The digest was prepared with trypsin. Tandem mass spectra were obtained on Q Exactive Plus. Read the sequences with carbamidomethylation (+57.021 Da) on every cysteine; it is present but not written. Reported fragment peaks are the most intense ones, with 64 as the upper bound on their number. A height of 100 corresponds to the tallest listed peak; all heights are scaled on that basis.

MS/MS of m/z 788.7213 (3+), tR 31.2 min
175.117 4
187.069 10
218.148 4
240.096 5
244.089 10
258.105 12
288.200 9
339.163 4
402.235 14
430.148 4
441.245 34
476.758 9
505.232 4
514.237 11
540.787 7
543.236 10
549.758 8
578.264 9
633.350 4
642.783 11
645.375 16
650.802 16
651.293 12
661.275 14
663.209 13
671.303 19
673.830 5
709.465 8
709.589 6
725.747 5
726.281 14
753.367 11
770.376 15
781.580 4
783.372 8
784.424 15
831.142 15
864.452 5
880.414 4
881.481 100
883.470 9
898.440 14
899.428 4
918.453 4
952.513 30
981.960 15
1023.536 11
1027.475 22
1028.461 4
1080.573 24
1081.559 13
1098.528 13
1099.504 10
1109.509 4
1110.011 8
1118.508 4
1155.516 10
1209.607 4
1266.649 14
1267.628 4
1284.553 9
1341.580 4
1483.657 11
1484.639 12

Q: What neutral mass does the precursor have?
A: Using (m/z − 1.00728) × 3, the mass is 2363.142 Da.

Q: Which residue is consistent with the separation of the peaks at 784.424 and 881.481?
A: The peaks are 97.057 apart, matching proline (P) with residue mass 97.053.

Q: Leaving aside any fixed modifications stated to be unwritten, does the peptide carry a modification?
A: No, none.

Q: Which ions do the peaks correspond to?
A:
mz,ion
218.148,y_2 +AK
402.235,y_4 +PS
784.424,y_7 +PRE
881.481,y_8 +P
441.245,y_8++
952.513,y_9 +A
476.758,y_9++
1023.536,y_10 +A
1080.573,y_11 +G
540.787,y_11++
1209.607,y_12 +E
1266.649,y_13 +G
258.105,b_2 +EQ
770.376,b_6
898.440,b_7 +Q
1027.475,b_8 +E
514.237,b_8++
1098.528,b_9 +A
549.758,b_9++
1155.516,b_10 +G
578.264,b_10++
1284.553,b_11 +E
642.783,b_11++
1341.580,b_12 +G
671.303,b_12++
1483.657,b_14 +AA
981.960,b_18++
1109.509,b_21++ +PSA
864.452,y_8-NH3
240.096,b_2-H2O
339.163,b_3-H2O
753.367,b_6-NH3
880.414,b_7-H2O
505.232,b_8-H2O++
187.069,internal GE
244.089,internal GEG
1110.011,b_21++ 13C

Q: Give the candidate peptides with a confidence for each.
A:
#1 EQVRQEQEAGEGAAPPREPSAK (99%)

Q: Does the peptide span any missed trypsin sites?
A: 2: after R4 and R17.

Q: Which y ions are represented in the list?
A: y2, y4, y7, y8, y9, y10, y11, y12 and y13.

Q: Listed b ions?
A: b2, b6, b7, b8, b9, b10, b11, b12, b14, b18 and b21.

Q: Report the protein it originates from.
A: F-box only protein 31 (Fbxo31, Q3TQF0), residues 361 to 382.